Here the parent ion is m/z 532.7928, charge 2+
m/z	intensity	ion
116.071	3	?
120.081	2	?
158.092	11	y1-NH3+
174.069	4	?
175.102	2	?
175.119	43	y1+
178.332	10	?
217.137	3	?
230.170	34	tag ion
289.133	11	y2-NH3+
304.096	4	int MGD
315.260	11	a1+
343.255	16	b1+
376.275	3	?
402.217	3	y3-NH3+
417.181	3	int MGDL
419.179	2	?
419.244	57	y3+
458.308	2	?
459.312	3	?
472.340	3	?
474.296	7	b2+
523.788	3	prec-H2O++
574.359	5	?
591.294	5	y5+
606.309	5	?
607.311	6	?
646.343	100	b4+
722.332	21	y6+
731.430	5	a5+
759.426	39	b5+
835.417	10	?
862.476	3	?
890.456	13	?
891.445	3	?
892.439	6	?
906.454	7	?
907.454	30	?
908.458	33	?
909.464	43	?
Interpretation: (tmt)-IMGDLMR
Est. probability: 0.98
Modifications: a TMT 6/10/11-plex tag on the N-terminus; Chemical formula: C42[13C]4H82N11[15N]O12S2; Calculated monoisotopic mass: 1063.5721 Da; Error: -1.0 ppm; Cleavages seen: 5 of 6; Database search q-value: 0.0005; Protein: Nuclear pore complex protein Nup85 (NUP85, Q9BW27); Species: Homo sapiens

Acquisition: Material from Homo sapiens was analysed. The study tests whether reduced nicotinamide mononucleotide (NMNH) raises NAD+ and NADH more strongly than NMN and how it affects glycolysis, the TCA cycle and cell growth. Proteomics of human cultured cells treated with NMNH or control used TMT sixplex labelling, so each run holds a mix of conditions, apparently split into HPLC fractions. Conditions of this sample: material: cultured cells. Cleavage enzyme: trypsin. Run on Orbitrap Fusion Lumos, fragmented with HCD.